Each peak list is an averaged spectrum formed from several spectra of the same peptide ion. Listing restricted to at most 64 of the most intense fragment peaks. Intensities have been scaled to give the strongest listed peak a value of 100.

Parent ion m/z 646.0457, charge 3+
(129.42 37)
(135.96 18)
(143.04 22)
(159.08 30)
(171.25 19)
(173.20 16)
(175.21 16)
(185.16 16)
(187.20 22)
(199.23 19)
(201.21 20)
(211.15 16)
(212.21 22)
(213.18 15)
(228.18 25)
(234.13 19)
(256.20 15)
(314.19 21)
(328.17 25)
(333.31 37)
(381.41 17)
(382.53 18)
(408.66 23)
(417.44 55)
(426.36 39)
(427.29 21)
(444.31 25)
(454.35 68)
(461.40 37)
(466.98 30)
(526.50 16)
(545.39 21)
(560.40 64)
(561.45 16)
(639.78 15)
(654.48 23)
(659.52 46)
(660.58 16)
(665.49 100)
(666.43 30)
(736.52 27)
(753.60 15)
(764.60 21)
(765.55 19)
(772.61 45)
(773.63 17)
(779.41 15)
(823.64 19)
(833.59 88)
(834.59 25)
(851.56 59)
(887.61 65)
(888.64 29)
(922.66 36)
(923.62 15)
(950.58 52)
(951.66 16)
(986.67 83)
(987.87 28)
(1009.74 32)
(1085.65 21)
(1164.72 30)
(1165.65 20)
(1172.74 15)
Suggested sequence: RVPTPNVSVVDLVVQVSK [high, 99%]
Modified residues: none
Chemical formula: C86H150N24O26
Calculated monoisotopic mass: 1935.1153 Da
Matched intensity: 62%
Cleavages seen: 13 of 17
Source protein: Glyceraldehyde-3-phosphate dehydrogenase A, chloroplastic (GAPA, P09315)
Protein positions: 301-318
Species: Zea mays
Peak identities: b6 (665.49), b8-18 (833.59), y9 (986.67), b4 (454.35), y8 (887.61), y5 (560.40), b8 (851.56), b9 (950.58), y6 (659.52), y7 (772.61), b8^2 or a4 (426.36), y4 (461.40), y3 (333.31), b6 iso1 (666.43), b9-18^2 (466.98), b11 (1164.72), y8 iso1 (888.64), y9 iso1 (987.87), a7 (736.52), y4-17 or y8^2 (444.31), b8-18 iso1 (834.59), b7 (764.60), y10 (1085.65), b11 iso1 (1165.65), y2 (234.13), y7 iso1 (773.63), y5 iso1 (561.45), b9 iso1 (951.66), y6 iso1 (660.58), y11 (1172.74), b2 (256.20)

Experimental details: The sample was taken from Zea mays. Fragmentation was carried out by HCD. Fragments were measured at unit resolution, so match them within 0.5 m/z.